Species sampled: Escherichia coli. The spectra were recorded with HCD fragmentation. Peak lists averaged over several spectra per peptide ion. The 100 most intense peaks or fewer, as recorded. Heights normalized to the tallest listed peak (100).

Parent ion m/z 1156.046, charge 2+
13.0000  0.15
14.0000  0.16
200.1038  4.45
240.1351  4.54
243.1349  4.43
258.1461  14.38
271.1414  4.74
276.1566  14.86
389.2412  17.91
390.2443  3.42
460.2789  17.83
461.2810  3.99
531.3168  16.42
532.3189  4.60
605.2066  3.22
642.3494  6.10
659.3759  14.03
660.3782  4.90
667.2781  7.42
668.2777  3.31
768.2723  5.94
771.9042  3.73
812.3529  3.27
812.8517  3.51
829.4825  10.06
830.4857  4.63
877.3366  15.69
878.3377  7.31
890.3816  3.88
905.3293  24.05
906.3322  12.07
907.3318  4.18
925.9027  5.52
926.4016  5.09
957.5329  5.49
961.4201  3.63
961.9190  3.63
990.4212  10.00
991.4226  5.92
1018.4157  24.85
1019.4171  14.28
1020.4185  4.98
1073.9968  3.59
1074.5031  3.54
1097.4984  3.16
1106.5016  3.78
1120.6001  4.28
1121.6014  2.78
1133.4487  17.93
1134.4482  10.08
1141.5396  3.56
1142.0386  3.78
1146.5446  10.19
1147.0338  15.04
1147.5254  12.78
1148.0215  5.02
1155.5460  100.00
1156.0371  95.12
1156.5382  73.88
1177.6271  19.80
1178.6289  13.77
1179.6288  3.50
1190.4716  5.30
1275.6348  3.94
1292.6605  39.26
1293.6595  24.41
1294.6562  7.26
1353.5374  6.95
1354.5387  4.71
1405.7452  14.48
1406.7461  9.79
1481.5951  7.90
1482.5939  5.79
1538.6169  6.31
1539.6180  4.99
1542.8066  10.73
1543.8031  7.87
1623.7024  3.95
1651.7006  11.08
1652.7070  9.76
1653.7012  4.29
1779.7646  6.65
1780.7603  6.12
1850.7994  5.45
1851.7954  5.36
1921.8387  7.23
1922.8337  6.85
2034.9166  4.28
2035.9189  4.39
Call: YCDSVVCHINGYQGIQAALEK
Confidence: high, 98%
Modified residues: none
Formula: C100H155N27O32S2
Calculated monoisotopic mass: 2310.0773 Da
Explained intensity: 38%
Bond coverage: 10 of 20
Source protein: NADH-quinone oxidoreductase subunit E (nuoE, P0AFD1)
Species: Escherichia coli
Order not fixed by the main ion series: Y1-V6, C7-N10, G14-I15, E20-K21
Ions assigned: y2-H2O at 258.1461, int. QAA at 271.1414, y2 at 276.1566, y3 at 389.2412, y3 isotope at 390.2443, y4 at 460.2789, y4 isotope at 461.2810, y5 at 531.3168, y5 isotope at 532.3189, y6-NH3 at 642.3494, y6 at 659.3759, y6 isotope at 660.3782, b6 at 667.2781, b6 isotope at 668.2777, y8 at 829.4825, y8 isotope at 830.4857, y9 at 957.5329, b20-H2O^2+ at 1073.9968, b20-H2O^2+ isotope at 1074.5031, y10 at 1120.6001, y10 isotope at 1121.6014, parent^2+ at 1156.0371, parent^2+ isotope at 1156.5382, y11 at 1177.6271, y11 isotope at 1178.6289, y11 2nd isotope at 1179.6288